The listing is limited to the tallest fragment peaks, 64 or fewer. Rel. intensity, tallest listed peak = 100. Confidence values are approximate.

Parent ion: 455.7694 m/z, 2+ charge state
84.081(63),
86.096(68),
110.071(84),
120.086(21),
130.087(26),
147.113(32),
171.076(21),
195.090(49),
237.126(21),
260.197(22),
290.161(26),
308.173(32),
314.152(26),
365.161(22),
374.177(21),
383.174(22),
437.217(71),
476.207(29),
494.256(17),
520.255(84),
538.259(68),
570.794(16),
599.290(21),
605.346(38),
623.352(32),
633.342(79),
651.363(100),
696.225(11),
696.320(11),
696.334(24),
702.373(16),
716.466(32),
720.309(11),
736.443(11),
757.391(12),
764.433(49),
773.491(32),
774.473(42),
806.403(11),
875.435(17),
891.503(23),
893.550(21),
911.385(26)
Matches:
- HGLETLIK (probable)
Chemical formula: C41H71N11O12
Error: -4.5 ppm
Matched intensity: 66%
Measured neutral mass: 909.524 Da
What each peak is: 84.08 Imm-K-NH3 | 86.10 Imm-L/I | 110.07 Imm-H | 130.09 y1-NH3 | 147.11 y1 | 195.09 b2 | 260.20 y2 | 290.16 b3-H2O | 308.17 b3 | 437.22 b4 | 520.26 b5-H2O | 538.26 b5 | 623.35 a6 | 633.34 b6-H2O | 651.36 b6 | 716.47 y6 | 736.44 a7 | 764.43 b7 | 773.49 y7

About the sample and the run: Sample organism: Schistosoma haematobium. Conditions of this sample: run type: fraction series; strain: Egyptian strain; extract: OFFGEL fraction, trypsin digest; fraction: 13. Cleavage enzyme: trypsin. The instrument used was TripleTOF 5600.